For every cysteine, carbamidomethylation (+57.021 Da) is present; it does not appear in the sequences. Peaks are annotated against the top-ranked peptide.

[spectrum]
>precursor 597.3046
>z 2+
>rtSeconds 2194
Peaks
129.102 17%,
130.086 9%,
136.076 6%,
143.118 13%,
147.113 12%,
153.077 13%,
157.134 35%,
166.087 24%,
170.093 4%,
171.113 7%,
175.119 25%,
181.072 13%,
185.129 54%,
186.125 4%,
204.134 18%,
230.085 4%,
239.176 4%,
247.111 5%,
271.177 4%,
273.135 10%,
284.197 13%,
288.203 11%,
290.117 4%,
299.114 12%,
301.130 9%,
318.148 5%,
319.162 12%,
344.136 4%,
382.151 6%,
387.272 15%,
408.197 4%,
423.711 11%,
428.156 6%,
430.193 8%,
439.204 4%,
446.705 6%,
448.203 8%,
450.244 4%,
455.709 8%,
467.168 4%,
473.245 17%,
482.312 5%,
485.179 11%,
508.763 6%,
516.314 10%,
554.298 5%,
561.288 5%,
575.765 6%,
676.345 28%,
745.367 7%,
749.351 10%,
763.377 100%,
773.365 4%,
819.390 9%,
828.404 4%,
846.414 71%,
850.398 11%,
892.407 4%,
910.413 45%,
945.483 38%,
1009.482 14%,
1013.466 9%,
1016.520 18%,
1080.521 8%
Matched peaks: AV-CO internal at 143.118, a2 at 157.134, AV internal at 171.113, y1 at 175.119, b2 at 185.129, VM[Oxidation] internal at 247.111, y2-NH3 at 271.177, b3 at 284.197, y2 at 288.203, AVM[Oxidation] internal at 318.148, y3 at 387.272, y7-CH4SO²⁺ at 423.711, y7-H2O²⁺ at 446.705, y7²⁺ at 455.709, y4 at 516.314, y5 at 676.345, y6-H2O at 745.367, y6 at 763.377, y7-CH4SO at 846.414, y7-H2O at 892.407, y7 at 910.413, y8-CH4SO at 945.483, y8 at 1009.482, y9-CH4SO at 1016.520, y9 at 1080.521
Interpretation: LAVM[Oxidation]SCEVLR
Est. probability: 99%
Modifications: oxidation on M4
Elemental formula: C49H88N14O16S2
Calculated monoisotopic mass: 1192.5944 Da
Share of listed intensity explained: 63%
Protein: Coronin-7 (CORO7, P57737)
Protein's organism: Homo sapiens
Order not shown by the fragments: none

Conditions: The sample was sourced from Homo sapiens. The sample: clinical group: histologically normal; time: adult; material: CD4+ T cells; extract: basic reversed-phase peptide fractionation; method: basic reversed-phase fractionation, LTQ Orbitrap Elite; fraction: 21. The fragmentation method was HCD.